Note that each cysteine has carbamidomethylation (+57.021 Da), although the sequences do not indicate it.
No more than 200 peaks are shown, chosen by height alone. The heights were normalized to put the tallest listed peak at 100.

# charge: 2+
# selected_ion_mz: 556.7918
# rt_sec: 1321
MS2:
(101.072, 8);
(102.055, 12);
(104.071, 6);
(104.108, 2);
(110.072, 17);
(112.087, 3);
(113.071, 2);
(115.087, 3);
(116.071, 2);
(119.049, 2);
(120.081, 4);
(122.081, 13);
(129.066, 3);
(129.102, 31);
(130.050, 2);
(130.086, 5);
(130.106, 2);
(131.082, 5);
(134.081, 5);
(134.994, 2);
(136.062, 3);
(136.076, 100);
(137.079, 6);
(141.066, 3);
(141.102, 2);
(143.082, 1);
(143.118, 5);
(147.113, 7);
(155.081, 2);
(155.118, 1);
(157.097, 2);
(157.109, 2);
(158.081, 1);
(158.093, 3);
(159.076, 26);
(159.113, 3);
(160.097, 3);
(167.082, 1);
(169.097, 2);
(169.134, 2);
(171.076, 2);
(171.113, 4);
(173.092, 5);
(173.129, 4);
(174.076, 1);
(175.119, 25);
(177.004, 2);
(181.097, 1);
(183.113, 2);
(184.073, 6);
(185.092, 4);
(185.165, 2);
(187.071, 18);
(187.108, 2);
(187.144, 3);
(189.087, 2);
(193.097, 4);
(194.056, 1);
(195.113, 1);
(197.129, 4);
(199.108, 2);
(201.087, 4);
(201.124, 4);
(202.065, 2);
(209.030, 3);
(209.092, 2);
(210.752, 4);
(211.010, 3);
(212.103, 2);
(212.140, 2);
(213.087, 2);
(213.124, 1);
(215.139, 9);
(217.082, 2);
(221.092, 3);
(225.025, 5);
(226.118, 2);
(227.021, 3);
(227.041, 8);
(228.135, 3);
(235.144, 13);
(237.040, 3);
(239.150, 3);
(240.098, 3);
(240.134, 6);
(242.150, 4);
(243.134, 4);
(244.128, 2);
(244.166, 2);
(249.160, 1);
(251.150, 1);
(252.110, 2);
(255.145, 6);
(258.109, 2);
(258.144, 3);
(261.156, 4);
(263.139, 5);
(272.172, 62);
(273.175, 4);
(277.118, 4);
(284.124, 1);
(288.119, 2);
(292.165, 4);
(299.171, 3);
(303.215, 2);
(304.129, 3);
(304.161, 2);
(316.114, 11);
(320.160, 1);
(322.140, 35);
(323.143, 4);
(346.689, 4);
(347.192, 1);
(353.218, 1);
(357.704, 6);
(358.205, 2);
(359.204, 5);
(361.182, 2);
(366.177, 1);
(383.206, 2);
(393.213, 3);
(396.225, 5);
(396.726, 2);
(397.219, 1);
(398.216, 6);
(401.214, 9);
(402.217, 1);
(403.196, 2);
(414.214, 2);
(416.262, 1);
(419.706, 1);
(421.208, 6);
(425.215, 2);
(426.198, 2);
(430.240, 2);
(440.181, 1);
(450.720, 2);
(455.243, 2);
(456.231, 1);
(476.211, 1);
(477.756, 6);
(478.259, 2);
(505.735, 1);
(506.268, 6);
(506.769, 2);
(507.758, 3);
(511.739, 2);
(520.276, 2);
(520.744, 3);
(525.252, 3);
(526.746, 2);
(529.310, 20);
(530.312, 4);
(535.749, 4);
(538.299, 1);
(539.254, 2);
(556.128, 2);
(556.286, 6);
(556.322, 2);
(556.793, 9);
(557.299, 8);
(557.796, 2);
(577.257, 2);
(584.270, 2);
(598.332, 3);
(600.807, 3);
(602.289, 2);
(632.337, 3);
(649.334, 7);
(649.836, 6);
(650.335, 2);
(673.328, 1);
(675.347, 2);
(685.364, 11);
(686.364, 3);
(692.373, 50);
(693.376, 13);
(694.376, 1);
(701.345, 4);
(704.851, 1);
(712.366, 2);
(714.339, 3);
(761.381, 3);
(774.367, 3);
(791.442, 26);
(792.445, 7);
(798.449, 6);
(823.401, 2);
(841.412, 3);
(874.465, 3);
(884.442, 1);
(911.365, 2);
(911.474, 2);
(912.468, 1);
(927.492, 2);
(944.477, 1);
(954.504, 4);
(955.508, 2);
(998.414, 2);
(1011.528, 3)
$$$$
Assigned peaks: 175.119 -> y1, 272.172 -> y2, 401.214 -> y3, 529.310 -> y4, 692.373 -> y5, 346.689 -> y5(2+), 791.442 -> y6, 396.225 -> y6(2+), 954.504 -> y7, 477.756 -> y7(2+), 1011.528 -> y8, 506.268 -> y8(2+), 159.076 -> b2, 322.140 -> b3, 421.208 -> b4, 584.270 -> b5, 712.366 -> b6, 841.412 -> b7, 157.109 -> y1-H2O, 158.093 -> y1-NH3, 255.145 -> y2-NH3, 383.206 -> y3-H2O, 675.347 -> y5-NH3, 141.066 -> b2-H2O, 304.129 -> b3-H2O, 403.196 -> b4-H2O, 823.401 -> b7-H2O, 131.082 -> a2, 393.213 -> a4, 556.793 -> precursor(2+), 193.097 -> int GY-CO, 221.092 -> int GY, 235.144 -> int YV-CO, 240.134 -> int KE-H2O, 258.144 -> int KE, 263.139 -> int YV, 292.165 -> int YK, 320.160 -> int GYV, 520.276 -> int VYKE, 102.055 -> Imm-E, 112.087 -> Imm-R-NH3, 136.076 -> Imm-Y, 137.079 -> Imm-Y isotope, 273.175 -> y2 isotope, 323.143 -> b3 isotope, 347.192 -> y5(2+) isotope, 396.726 -> y6(2+) isotope, 402.217 -> y3 isotope, 478.259 -> y7(2+) isotope, 506.769 -> y8(2+) isotope, 530.312 -> y4 isotope, 557.299 -> precursor(2+) isotope, 557.796 -> precursor(2+) 2nd isotope, 693.376 -> y5 isotope, 694.376 -> y5 2nd isotope, 792.445 -> y6 isotope, 955.508 -> y7 isotope
Top hit: TGYVYKEPR 0.99
Modifications: none
Precursor mass error: +2.5 ppm
Bond coverage: 8 of 8
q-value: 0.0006
Precursor neutral mass: 1111.569 Da
Order taken from the database: none
Further peaks fit a co-eluting peptide: DAELSSLHNK (2+, m/z 557.28): 147.113 -> y1, 187.071 -> b2, 261.156 -> y2, 316.114 -> b3, 398.216 -> y3, 598.332 -> y5, 685.364 -> y6, 798.449 -> y7, 927.492 -> y8

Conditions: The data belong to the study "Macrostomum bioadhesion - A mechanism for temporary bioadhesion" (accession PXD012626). The sample is from Macrostomum lignano. Peptides were generated by digestion with trypsin. The measurements used Q Exactive as the mass spectrometer and HCD for fragmentation.